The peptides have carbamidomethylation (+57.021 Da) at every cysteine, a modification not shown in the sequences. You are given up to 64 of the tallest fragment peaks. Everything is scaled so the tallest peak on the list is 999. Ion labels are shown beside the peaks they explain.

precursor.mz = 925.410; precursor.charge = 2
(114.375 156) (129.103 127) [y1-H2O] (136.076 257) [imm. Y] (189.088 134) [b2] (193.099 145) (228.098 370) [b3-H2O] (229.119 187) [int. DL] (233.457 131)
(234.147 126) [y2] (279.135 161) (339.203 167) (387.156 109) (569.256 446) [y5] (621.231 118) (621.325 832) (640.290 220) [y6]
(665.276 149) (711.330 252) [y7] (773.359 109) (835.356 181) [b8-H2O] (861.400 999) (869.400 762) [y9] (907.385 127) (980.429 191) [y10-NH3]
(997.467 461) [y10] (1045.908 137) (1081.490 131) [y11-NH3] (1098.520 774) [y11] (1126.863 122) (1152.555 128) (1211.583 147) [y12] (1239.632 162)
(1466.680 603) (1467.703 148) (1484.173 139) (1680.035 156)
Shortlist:
1. STGYDDLTQGTAAGDYSK, 99%
Formula: C77H116N20O33 | Explained intensity: 50% | Bond coverage: 9 of 17 | Source protein: Ubiquitin-associated protein 2 (UBAP2, Q5T6F2) | Protein positions: 964-981

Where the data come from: The material is from Homo sapiens. Conditions of this sample: material: cell line. Fragmentation technique: HCD.